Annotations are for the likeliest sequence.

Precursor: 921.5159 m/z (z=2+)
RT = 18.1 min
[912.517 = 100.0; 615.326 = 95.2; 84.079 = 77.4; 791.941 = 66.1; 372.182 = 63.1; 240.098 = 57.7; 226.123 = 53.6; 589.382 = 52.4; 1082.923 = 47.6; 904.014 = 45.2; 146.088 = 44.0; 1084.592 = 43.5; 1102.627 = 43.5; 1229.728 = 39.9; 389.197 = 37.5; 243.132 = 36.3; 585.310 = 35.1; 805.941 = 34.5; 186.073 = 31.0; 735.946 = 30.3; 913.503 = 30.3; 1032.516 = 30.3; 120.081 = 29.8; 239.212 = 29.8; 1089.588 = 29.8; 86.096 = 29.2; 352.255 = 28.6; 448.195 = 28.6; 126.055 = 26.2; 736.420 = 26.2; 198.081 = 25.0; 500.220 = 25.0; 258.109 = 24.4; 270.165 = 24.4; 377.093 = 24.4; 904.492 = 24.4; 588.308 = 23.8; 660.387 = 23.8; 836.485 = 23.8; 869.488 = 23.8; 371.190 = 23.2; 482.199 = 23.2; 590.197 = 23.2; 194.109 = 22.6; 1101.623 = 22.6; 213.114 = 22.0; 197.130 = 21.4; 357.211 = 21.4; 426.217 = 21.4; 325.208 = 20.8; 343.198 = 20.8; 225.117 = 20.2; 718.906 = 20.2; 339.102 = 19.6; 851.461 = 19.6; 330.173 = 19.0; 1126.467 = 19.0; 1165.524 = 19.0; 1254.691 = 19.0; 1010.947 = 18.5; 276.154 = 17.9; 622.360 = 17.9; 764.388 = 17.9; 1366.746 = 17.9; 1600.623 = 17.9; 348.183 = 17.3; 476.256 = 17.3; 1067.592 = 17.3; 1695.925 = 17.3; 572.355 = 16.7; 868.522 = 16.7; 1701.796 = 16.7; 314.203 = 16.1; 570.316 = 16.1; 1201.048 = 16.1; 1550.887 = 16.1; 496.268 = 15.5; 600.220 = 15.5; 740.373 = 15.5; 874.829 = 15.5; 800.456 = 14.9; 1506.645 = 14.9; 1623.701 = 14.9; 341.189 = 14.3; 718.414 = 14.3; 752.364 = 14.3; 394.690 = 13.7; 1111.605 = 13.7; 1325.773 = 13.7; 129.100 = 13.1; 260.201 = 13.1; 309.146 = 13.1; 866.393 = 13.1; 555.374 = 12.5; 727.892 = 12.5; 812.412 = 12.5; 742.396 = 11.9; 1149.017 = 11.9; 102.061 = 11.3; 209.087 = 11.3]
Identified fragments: y5 = 589.382 | y6 +A = 660.387 | y10 = 1101.623 | y11 +K = 1229.728 | y13++ +QL = 735.946 | y14++ +E = 800.456 | b2 +EI = 243.132 | b3 +E = 372.182 | b4 +Q = 500.220 | b7 +LKQ = 869.488 | b9 +EI = 1111.605 | b12 +AAL = 1366.746 | b15 +SNK = 1695.925 | y1-H2O = 129.100 | y5-NH3 = 572.355 | y10-NH3 = 1084.592 | y12-NH3 = 1325.773 | y14-NH3++ = 791.941 | b2-H2O = 225.117 | b7-H2O = 851.461 | b13-H2O++ = 718.414 | b13-NH3++ = 718.906 | precursor-H2O++ = 912.517 | internal-SNK = 330.173 | internal-AALS = 343.198 | internal-IEQ = 371.190 | immonium K-NH3 = 84.079 | immonium L/I = 86.096
Top candidate: EIEQLKQEIAALSNKK
Confidence: 99%
Molecular formula: C80H140N22O27
Calculated mass: 1841.0258 Da
Precursor error: -4.7 ppm
Backbone bonds with an ion: 11 of 15
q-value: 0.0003
From protein: Uncharacterized protein LOC726347 (LOC726347, A0A7M7MY95)
Residues: 303-318
Species: Apis mellifera
Precursor neutral mass: 1841.017 Da

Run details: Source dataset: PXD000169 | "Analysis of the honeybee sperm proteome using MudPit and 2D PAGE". Species: Apis mellifera. The proteins underwent trypsin digestion.